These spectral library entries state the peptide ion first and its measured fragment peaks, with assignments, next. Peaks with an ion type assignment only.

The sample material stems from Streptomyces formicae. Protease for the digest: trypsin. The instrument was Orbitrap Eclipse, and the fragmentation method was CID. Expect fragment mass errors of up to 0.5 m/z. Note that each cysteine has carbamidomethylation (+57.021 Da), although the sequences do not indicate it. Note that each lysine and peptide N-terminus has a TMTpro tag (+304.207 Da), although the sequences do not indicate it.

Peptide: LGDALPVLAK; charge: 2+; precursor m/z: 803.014
418.29 19 <b1>
451.25 16 <y1>
522.44 11 <y2>
590.32 44 <b3>
635.37 12 <y3>
661.43 13 <b4>
774.41 100 <b5>
831.54 69 <y5>
970.57 11 <b7>
1015.72 42 <y7>
1083.57 15 <b8>
1154.53 9 <b9>
1187.59 21 <y9>
ID confidence: 0.99

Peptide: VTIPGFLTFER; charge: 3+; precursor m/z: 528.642
333.07 3 <y5++>
386.70 2 <b5++>
451.18 9 <y3>
452.22 2 <y3 isotope>
460.24 20 <b6++>
474.72 18 <y8-H2O++>
483.72 100 <y8++>
487.27 4 <b2-H2O>
505.23 2 <b2>
516.79 22 <b7++>
552.30 19 <y4>
553.30 3 <y4 isotope>
567.27 9 <b8++>
618.44 63 <b3>
665.35 10 <y5>
869.38 3 <y7>
919.65 2 <b6>
966.41 6 <y8>
ID confidence: 0.99

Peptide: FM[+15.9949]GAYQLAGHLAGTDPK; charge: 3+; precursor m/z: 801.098
451.23 7 <y1>
548.35 100 <y2>
549.37 9 <y2 isotope>
571.90 11 <y8++>
663.30 8 <y3>
698.84 33 <b10++>
727.52 7 <b4>
747.78 32 <y12-H2O++ or y12-NH3++>
755.82 35 <b11++>
790.95 26 <b12++>
821.44 23 <y5>
822.27 6 <y5 isotope>
869.94 7 <b14++>
892.50 38 <y6>
927.47 94 <b15++>
1018.49 10 <b6>
1131.56 8 <b7>
1199.60 7 <y9>
1202.46 8 <b8>
1203.61 5 <b8 isotope>
1259.71 8 <b9>
ID confidence: 0.99

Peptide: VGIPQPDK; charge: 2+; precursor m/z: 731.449
404.27 13 <b1>
451.28 19 <y1>
461.26 14 <b2>
546.30 15 <a3>
574.38 88 <b3>
575.35 6 <b3 isotope>
663.36 28 <y3>
722.33 10 <precursor-H2O++>
799.45 18 <b5>
871.52 6 <y5-NH3>
888.49 100 <y5>
889.44 11 <y5 isotope>
1001.58 3 <y6>
1011.64 17 <b7>
1058.62 21 <y7>
1059.46 2 <y7 isotope>
ID confidence: 0.99

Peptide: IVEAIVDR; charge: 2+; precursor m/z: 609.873
175.12 12 <y1>
372.12 5 <y3-NH3>
390.22 7 <a1>
418.37 28 <b1>
517.34 11 <b2>
573.35 48 <y5>
574.46 9 <y5 isotope>
600.99 79 <precursor-H2O++>
628.37 6 <b3-H2O>
646.39 42 <b3>
702.28 7 <y6>
717.41 20 <b4>
801.43 37 <y7>
802.45 6 <y7 isotope>
830.55 28 <b5>
929.59 20 <b6>
1044.64 100 <b7>
1045.50 15 <b7 isotope>
ID confidence: 0.99